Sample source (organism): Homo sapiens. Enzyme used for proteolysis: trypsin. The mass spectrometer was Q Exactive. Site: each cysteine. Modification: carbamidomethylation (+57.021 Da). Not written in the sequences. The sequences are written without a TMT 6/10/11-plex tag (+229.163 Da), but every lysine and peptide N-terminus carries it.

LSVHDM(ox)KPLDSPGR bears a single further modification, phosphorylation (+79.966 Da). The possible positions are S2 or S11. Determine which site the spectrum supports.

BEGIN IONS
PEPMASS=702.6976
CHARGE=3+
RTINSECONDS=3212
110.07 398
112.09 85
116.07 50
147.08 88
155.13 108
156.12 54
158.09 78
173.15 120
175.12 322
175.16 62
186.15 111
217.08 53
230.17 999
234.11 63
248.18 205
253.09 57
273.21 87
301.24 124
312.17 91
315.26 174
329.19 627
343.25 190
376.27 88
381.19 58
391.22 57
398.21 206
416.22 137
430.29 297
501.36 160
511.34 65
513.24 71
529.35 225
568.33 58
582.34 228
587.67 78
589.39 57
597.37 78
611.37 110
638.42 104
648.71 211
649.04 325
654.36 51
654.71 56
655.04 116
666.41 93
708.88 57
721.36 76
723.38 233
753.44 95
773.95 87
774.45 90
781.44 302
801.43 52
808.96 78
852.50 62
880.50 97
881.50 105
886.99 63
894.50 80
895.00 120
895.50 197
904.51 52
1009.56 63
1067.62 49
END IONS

b2 at 430.29, b3 at 529.35 and b5 at 781.44 will fit S11 but will not fit S2. Position of the modification: S11. Written out: LSVHDM(ox)KPLDS(ph)PGR.

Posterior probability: 99%
Peak annotations: 110.07 Imm-H, 112.09 Imm-R-NH3, 158.09 y1-NH3, 175.12 y1, 230.17 tag ion, 312.17 y3-NH3, 315.26 a1, 329.19 y3, 343.25 b1, 391.22 b5++, 398.21 y4-H3PO4, 430.29 b2, 501.36 a3, 511.34 b3-H2O, 513.24 y5-H3PO4, 529.35 b3, 638.42 a4, 666.41 b4, 723.38 y7-H3PO4, 753.44 a5, 781.44 b5